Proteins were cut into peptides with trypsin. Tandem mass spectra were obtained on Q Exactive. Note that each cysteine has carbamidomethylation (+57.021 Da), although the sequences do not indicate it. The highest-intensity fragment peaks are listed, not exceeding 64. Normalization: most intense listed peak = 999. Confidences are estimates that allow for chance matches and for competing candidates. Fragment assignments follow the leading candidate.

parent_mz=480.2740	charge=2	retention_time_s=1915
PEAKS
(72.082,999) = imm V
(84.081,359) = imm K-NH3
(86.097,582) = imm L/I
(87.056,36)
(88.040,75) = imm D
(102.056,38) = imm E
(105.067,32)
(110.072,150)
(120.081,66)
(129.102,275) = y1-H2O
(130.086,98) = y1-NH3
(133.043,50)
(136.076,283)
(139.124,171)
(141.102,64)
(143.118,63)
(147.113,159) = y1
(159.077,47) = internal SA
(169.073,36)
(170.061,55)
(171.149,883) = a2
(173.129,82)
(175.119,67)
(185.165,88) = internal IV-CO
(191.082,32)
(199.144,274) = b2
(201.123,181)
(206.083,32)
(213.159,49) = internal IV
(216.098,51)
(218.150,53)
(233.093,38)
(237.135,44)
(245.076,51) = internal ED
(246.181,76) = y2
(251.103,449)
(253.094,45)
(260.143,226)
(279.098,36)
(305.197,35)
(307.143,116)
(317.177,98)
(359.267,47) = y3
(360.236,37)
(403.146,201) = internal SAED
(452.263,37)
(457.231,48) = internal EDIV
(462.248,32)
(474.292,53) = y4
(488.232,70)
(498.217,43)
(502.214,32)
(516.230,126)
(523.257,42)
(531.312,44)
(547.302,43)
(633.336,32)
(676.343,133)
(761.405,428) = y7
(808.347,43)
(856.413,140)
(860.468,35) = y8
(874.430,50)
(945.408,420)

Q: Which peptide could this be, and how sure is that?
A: VVSAEDIVK (99%)

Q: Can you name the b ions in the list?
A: b2.

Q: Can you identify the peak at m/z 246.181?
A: The peak at m/z 246.181 is assigned to y2, which represents the last 2 residues (VK), charge 1+.

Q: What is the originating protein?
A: Eukaryotic translation initiation factor 2 subunit alpha (SUI2, Q5AAU7), residues 89 to 97.